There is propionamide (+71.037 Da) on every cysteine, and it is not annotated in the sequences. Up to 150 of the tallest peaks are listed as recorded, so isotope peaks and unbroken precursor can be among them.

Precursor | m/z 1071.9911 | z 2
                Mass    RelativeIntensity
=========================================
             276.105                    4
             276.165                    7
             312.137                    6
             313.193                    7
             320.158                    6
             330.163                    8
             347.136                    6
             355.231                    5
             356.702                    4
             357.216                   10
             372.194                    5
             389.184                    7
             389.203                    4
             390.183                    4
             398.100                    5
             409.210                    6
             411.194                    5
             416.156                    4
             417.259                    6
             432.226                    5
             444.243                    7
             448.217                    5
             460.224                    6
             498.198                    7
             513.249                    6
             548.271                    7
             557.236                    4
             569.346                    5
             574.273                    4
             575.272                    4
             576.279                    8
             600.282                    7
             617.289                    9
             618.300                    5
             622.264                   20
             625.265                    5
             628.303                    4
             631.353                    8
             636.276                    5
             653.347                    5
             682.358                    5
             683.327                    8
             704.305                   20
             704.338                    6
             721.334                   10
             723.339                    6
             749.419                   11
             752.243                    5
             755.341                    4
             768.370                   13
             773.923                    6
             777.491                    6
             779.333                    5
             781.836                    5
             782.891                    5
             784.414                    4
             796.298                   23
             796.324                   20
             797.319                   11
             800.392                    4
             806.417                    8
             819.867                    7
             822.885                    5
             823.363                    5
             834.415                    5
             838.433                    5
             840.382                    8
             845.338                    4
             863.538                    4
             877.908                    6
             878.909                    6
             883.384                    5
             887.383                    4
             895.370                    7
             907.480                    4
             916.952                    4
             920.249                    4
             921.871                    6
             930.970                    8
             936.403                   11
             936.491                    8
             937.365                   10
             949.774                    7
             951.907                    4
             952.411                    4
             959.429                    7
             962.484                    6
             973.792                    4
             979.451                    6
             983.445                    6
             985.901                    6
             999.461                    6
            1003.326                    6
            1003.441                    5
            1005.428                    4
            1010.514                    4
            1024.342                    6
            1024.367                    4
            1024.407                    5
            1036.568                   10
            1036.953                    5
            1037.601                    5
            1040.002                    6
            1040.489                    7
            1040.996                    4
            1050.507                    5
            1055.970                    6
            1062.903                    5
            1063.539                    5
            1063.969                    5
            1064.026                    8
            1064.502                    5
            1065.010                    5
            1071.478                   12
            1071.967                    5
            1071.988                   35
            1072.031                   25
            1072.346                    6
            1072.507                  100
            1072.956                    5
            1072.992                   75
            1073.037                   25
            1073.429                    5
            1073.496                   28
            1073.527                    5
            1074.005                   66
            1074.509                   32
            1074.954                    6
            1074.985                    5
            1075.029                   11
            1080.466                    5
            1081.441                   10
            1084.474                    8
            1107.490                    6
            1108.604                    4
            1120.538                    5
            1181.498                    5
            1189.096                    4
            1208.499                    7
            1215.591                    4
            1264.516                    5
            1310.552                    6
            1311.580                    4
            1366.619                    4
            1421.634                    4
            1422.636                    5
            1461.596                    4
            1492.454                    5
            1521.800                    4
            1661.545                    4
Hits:
1. GALM[+15.9949]ANFLTQGQVCCN[+0.9840]GTR (confidence 85%)
Molecular formula: C87H143N27O30S3 | Error: +0.9 ppm | Bond coverage: 13 of 18 | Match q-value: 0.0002 | Protein's organism: Homo sapiens | Neutral mass: 2141.968 Da | Residues the ladder does not order: G1-M4, N16-G17, T18-R19
Ion assignments: y2 +TR at 276.165; y4 +N[+0.9840]G at 448.217; y5 +C at 622.264; y6 +C at 796.298; y7 +V at 895.370; y9 +GQ at 1080.466; y10 +Q at 1208.499; y12 +LT at 1422.636; y15++ +ANF at 877.908; b4 at 389.184; b5 +A at 460.224; b6 +N at 574.273; b7 +F at 721.334; b8 +L at 834.415; b10 +TQ at 1063.539; b11 +G at 1120.538; y8-H2O at 1005.428; y17-NH3++ at 999.461; b6-NH3 at 557.236; b7-NH3 at 704.305; a5 at 432.226; a8 at 806.417; p++ at 1071.988

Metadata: The sample under study is from Homo sapiens. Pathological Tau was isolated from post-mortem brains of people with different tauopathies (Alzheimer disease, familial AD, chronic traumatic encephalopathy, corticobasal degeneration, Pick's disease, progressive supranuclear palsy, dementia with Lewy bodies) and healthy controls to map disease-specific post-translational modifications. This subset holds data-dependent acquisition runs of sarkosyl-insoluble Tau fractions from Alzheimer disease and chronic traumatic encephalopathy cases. Conditions of this sample: material: cerebral cortex; clinical group: Alzheimer disease; extract: sarkosyl-insoluble fraction. Proteins were subjected to digestion with trypsin. Instrument used: timsTOF Pro.